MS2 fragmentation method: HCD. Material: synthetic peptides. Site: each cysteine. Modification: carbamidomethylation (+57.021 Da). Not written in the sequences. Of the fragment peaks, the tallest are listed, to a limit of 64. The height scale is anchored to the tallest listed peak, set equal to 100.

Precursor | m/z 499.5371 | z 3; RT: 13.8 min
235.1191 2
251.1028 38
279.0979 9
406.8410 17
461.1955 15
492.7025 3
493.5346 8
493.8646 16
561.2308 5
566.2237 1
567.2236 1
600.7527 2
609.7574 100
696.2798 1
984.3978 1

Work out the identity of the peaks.
567.22 = y4, 984.40 = y7, 492.70 = y7^2, 561.23 = y8^2, 609.76 = y9^2, 406.84 = y9^3, 461.20 = y10^3, 279.10 = b2, 600.75 = y9-18^2, 251.10 = a2, 493.53 = precursor-18^3, 493.86 = precursor-17^3, 235.12 = internal PH

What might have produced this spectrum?
DYPHKCEMCEK (0.99)